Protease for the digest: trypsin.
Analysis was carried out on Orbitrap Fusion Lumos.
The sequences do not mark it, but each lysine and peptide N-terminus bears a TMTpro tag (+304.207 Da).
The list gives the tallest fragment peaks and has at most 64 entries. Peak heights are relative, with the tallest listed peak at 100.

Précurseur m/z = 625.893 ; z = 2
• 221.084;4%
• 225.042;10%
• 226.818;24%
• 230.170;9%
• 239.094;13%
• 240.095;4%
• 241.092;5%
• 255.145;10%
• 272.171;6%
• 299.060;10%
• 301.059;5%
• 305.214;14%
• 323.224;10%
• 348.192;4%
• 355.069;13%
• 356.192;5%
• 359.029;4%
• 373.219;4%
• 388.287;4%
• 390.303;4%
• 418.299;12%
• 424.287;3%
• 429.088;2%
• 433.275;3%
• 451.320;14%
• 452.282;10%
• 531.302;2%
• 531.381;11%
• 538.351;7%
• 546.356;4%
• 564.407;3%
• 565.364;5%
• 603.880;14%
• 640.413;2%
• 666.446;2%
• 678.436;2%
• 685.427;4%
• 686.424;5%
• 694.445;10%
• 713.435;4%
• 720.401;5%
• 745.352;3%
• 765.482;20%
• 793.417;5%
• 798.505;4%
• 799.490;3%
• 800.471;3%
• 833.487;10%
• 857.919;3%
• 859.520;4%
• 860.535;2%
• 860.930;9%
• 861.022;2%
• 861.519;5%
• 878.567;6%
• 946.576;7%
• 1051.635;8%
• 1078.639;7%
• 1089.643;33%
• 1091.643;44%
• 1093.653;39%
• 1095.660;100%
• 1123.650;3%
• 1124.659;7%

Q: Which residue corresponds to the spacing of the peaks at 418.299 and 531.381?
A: The gap is 113.082, which matches leucine or isoleucine (L/I), residue mass 113.084.

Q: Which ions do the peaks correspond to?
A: y2+ +PR 272.171 | y3+ +T 373.219 | y6+ +YAI 720.401 | y7+ +L 833.487 | b1+ +L 418.299 | b2+ +L 531.381 | b3+ +Y 694.445 | b4+ +A 765.482 | b5+ +I 878.567 | y2-NH3+ 255.145 | y3-NH3+ 356.192 | a1+ 390.303 | a3+ 666.446 | tag ion 305.214

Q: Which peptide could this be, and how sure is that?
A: LLYAITPR - secure

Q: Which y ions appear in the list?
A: y2, y3, y6 and y7.

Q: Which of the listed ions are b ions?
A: b1, b2, b3, b4 and b5.